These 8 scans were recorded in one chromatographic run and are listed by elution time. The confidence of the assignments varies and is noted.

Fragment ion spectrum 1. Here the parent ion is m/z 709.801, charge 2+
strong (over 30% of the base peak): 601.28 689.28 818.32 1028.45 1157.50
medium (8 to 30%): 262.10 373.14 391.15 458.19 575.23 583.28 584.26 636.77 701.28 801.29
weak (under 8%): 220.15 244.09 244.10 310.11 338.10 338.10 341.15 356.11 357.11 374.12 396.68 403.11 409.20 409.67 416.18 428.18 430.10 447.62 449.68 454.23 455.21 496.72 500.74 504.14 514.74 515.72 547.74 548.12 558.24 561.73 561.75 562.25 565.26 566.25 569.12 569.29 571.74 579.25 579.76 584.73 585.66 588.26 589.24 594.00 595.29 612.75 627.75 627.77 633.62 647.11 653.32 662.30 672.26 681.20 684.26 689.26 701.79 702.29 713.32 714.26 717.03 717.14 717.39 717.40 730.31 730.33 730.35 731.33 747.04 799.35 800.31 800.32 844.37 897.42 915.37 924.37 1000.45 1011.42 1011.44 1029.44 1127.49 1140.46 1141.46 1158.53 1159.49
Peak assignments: y(2) at 262.10, y(3) at 391.15, y(5) at 601.28, y(6) at 730.33, y(7) at 844.37, b(5) at 575.23, b(6) at 689.28, b(7) at 818.32, b(7)++ at 409.67, b(8) at 915.37, b(8)++ at 458.19, b(9) at 1028.45, b(9)++ at 514.74, b(10) at 1157.50, b(10)++ at 579.25, y(3)-H2O at 373.14, y(3)-NH3 at 374.12, y(5)-H2O at 583.28, y(5)-NH3 at 584.26, b(4)-H2O at 428.18, b(6)-NH3 at 672.26, b(7)-H2O at 800.31, b(7)-NH3 at 801.29, b(8)-NH3++ at 449.68, b(9)-NH3 at 1011.42, b(10)-NH3 at 1140.46, b(11)-NH3++ at 627.75, precursor-NH3++ at 701.28, int NEPI at 454.23, b(10)-NH3 isotope at 1141.46
Leading candidate: DDKSENEPIENE
Match confidence: almost certain, 99%
Modified residues: none
Monoisotopic mass: 1417.5845 Da
Cleavages seen: 6 of 11

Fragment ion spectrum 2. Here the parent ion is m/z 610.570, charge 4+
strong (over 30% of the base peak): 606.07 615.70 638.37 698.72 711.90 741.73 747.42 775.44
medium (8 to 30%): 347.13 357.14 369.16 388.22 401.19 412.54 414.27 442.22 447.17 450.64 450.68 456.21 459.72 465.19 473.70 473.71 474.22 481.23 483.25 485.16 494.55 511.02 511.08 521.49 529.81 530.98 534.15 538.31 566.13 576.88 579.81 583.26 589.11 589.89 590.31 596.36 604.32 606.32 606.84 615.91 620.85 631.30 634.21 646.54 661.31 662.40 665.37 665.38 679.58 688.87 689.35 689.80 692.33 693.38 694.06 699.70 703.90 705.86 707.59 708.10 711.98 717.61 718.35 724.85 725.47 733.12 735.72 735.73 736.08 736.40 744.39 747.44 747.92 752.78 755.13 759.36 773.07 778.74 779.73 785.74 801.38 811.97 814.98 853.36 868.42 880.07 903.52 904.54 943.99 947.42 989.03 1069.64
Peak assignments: y(6) at 590.31, y(8) at 775.44, y(8)++ at 388.22, y(9) at 903.52, y(11)++ at 538.31, y(13)++ at 638.37, y(14)++ at 711.90, y(15)++ at 747.42, y(20)+++ at 698.72, y(21)+++ at 741.73, b(4) at 447.17, b(8)++ at 473.71, b(22)+++ at 778.74, y(11)-NH3++ at 529.81, b(8)-NH3++ at 465.19, precursor-H2O++++ at 606.07, precursor-NH3++++ at 606.32
Leading candidate: SEETKQNEAFSLTAKGKGRGTLS
Match confidence: almost certain, 99%
Modified residues: none
Monoisotopic mass: 2438.2401 Da
Cleavages seen: 11 of 22

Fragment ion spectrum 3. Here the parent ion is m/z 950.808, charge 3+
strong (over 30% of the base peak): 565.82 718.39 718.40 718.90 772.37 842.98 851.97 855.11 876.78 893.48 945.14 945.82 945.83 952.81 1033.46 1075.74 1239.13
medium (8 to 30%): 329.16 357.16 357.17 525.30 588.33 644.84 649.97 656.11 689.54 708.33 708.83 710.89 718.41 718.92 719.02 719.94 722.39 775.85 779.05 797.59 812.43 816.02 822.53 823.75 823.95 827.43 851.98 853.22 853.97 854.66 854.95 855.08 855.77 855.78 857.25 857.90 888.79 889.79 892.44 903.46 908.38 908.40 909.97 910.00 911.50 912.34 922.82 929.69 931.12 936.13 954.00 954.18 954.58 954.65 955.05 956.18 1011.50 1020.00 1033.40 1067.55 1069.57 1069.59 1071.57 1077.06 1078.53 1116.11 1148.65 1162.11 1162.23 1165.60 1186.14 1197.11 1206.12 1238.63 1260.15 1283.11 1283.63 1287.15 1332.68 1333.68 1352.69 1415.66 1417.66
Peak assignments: y(7) at 1033.46, y(11) at 1415.66, y(11)++ at 708.33, y(12)++ at 772.37, y(16)++ at 1020.00, y(20)++ at 1238.63, y(21)+++ at 855.11, y(22)++ at 1332.68, y(22)+++ at 888.79, b(7) at 812.43, b(9) at 1069.57, b(12)++ at 718.39, b(15)++ at 851.97, b(19)++ at 1162.11, b(21)++ at 1287.15, b(22)++ at 1352.69, y(16)-NH3++ at 1011.50, y(17)-H2O++ at 1067.55, b(3)-H2O at 357.16, b(18)-H2O++ at 1071.57, b(20)-NH3++ at 1197.11, precursor-NH3+++ at 945.14, y(11)++ isotope at 708.83, b(12)++ isotope at 718.90, y(20)++ isotope at 1239.13
Leading candidate: WTSPQVIKETHKPLGDWRYSYMQ
Match confidence: almost certain, 99%
Modified residues: none
Monoisotopic mass: 2849.3959 Da
Cleavages seen: 12 of 22

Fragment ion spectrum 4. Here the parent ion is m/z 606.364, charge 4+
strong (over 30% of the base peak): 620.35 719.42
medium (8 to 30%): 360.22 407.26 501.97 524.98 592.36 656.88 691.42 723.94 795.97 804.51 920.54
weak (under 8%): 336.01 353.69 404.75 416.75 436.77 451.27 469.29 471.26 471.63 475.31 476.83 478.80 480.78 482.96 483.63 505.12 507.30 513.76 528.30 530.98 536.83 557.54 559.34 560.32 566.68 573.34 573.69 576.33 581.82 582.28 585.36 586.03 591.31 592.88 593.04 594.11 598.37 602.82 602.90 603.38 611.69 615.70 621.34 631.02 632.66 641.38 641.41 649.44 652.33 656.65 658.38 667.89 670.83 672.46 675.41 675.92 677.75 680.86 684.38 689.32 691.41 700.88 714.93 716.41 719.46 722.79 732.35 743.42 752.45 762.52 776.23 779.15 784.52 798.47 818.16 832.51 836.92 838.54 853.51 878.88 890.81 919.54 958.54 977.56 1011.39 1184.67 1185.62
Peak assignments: y(3) at 407.26, y(8)++ at 475.31, y(11)++ at 603.38, y(13)++ at 675.41, y(14)++ at 723.94, y(14)+++ at 482.96, y(15)++ at 752.45, y(15)+++ at 501.97, y(16)++ at 795.97, y(16)+++ at 530.98, b(6) at 620.35, b(7) at 719.42, b(7)++ at 360.22, b(8) at 832.51, b(8)++ at 416.75, b(9) at 919.54, y(10)-NH3++ at 559.34, y(14)-H2O++ at 714.93, b(9)-H2O++ at 451.27, b(10)-H2O at 958.54, b(11)-H2O++ at 528.30, a(6) at 592.36, a(7) at 691.42, a(8) at 804.51
Leading candidate: [+42.0106]-AGPRPVVLSGPSGAGKSTLLKKLF
Match confidence: highly likely, 90%
Modified residues: acetylation on the N-terminus
Monoisotopic mass: 2421.4108 Da
Cleavages seen: 9 of 23

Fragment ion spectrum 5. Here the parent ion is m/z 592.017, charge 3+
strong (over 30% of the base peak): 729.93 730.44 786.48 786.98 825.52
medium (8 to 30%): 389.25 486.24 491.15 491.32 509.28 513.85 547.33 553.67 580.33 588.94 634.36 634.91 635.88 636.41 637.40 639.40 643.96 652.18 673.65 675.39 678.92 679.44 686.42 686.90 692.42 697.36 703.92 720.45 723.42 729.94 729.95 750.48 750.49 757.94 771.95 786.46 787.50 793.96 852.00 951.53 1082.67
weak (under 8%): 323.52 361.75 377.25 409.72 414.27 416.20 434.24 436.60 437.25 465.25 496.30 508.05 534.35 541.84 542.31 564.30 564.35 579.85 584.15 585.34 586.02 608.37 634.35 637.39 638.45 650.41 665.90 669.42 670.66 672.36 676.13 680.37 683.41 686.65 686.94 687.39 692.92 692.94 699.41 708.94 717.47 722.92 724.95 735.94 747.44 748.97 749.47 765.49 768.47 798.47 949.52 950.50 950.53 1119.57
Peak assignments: y(8) at 825.52, y(13)++ at 686.42, y(14)++ at 729.93, y(15)++ at 786.48, y(16)++ at 852.00, b(9) at 949.52, b(13)++ at 680.37, b(5)-H2O at 486.24, b(8)-H2O++ at 409.72, precursor-H2O+++ at 586.02, int FKI at 389.25, int PQKGIL at 637.40, y(14)++ isotope at 730.44, y(15)++ isotope at 786.98
Leading candidate: AMLSTGFKIPQKGILIG
Match confidence: highly likely, 90%
Modified residues: none
Monoisotopic mass: 1773.0223 Da
Cleavages seen: 6 of 16

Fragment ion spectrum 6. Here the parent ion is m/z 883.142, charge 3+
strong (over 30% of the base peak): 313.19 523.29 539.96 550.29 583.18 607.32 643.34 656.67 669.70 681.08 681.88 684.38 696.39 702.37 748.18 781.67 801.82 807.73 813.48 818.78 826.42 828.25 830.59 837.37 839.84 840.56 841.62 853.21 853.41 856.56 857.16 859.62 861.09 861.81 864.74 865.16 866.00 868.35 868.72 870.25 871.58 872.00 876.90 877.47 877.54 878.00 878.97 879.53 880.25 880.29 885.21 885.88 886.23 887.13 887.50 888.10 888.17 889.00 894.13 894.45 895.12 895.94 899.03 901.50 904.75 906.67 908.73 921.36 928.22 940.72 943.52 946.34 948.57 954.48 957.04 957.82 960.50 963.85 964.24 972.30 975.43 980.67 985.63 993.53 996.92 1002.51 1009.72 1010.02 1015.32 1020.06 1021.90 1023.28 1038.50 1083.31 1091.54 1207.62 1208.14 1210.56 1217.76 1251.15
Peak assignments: y(5) at 523.29, y(12)++ at 681.88, b(10)++ at 550.29, b(12)++ at 643.34, b(22)++ at 1207.62, b(23)++ at 1251.15, precursor-NH3+++ at 877.47
Leading candidate: RTWGLQATNAVSPLKEQIMAFASK
Match confidence: about even, 40%
Other possibilities: LKKVLSGQDTEDRSGLSEVVEASSL [less likely, 10%]
Another sequence also explains some of the peaks.

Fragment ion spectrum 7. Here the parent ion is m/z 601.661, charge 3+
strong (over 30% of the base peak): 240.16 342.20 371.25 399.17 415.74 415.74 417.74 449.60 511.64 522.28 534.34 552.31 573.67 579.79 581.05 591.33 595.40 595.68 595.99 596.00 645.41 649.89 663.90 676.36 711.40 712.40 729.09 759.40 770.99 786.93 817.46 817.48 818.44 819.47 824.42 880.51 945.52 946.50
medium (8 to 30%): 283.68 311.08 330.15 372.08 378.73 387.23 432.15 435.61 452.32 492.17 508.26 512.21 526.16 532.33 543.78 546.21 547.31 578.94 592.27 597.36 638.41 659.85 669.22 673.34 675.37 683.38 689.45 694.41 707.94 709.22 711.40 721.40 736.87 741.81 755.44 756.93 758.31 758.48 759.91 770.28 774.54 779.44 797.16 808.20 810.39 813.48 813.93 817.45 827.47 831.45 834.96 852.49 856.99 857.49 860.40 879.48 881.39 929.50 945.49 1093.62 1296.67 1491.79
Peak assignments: y(4) at 532.33, y(5) at 645.41, y(7) at 817.46, y(8) at 945.52, y(11) at 1296.67, b(7) at 711.40, b(10)++ at 522.28, b(11)++ at 579.79, b(15)++ at 827.47, b(6)-NH3 at 547.31, precursor-NH3+++ at 595.99
Leading candidate: HGAKIGFFQGDIRLLM
Match confidence: highly likely, 90%
Modified residues: none
Monoisotopic mass: 1801.9661 Da
Cleavages seen: 8 of 15

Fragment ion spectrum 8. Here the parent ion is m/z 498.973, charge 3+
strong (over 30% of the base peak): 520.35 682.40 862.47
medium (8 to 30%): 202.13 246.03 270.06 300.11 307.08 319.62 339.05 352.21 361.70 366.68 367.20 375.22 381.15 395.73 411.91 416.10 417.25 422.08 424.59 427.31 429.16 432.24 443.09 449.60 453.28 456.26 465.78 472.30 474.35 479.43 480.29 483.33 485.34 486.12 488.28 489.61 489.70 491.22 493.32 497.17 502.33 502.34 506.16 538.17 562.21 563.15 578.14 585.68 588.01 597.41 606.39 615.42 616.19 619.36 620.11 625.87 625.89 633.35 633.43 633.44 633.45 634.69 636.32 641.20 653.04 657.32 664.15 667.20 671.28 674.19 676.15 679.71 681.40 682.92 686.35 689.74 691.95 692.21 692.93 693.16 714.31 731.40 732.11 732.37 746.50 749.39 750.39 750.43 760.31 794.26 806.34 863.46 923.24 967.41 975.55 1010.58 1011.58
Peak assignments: y(4) at 520.35, y(5) at 633.43, b(6) at 749.39, b(7) at 862.47, b(8) at 975.55, b(8)++ at 488.28, b(10)++ at 625.87, b(11)++ at 682.40, y(4)-H2O at 502.34, y(11)-NH3++ at 682.92, b(4)-H2O at 453.28, b(6)-NH3 at 732.37, b(6)-NH3++ at 366.68
Leading candidate: [+42.0106]-AKKTYDLLFKLL
Match confidence: highly likely, 90%
Modified residues: acetylation on the N-terminus
Monoisotopic mass: 1493.8858 Da
Cleavages seen: 5 of 11

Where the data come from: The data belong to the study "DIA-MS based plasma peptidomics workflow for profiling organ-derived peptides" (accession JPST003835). The biological material was derived from Mus musculus. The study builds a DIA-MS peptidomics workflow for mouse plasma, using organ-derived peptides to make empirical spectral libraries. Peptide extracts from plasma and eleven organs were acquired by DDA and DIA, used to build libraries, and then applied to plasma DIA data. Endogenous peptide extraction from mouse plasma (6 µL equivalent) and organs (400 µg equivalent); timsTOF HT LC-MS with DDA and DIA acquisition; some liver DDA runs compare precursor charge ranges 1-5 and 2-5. The sample: material: liver; extract: endogenous peptide extract. Protease digestion: not performed. Instrument = timsTOF HT.